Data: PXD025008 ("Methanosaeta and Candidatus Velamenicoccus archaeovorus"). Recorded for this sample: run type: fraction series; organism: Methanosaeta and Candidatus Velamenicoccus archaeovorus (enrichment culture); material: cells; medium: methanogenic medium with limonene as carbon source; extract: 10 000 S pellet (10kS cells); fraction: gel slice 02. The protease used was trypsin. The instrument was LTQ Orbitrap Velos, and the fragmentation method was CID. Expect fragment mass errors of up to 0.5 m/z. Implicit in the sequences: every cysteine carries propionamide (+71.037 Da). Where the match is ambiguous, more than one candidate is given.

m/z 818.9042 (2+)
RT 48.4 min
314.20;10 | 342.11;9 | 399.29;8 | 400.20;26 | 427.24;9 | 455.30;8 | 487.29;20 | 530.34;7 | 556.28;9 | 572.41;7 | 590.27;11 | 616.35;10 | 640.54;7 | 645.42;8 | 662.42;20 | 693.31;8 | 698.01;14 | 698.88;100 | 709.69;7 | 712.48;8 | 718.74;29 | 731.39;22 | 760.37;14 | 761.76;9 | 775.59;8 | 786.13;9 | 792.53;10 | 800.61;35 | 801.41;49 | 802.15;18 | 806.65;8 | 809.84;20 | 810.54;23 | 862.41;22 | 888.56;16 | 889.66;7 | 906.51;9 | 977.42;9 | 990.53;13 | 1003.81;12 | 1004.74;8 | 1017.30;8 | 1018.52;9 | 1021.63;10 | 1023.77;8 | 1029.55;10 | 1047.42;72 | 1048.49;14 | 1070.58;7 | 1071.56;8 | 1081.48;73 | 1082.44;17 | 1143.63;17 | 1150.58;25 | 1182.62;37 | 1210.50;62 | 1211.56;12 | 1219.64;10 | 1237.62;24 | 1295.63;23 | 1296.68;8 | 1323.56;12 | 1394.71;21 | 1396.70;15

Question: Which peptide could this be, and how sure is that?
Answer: SILIYGQMDESPGAR
Match probability: 0.99

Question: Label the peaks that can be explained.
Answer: 1047.42 [y10]; 1210.50 [y11]; 400.20 [y4]; 1150.58 [b10]; 1237.62 [b11]; 731.39 [y7]; 862.41 [y8]; 809.84 [p-H2O(2+)]; 487.29 [y5]; 662.42 [y12(2+)]; 888.56 [b8-H2O]; 1048.49 [y10 iso1]; 990.53 [y9]; 1323.56 [y12]; 1211.56 [y11 iso1]; 590.27 [b5]; 1021.63 [b9]; 314.20 [b3]; 1219.64 [b11-H2O]; 616.35 [y6]; 427.24 [b4]; 906.51 [b8]; 775.59 [y14(2+) or b7]; 399.29 [a4]; 572.41 [b5-H2O]; 889.66 [b8-H2O iso1]

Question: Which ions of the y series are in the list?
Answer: y4, y5, y6, y7, y8, y9, y10, y11 and y12.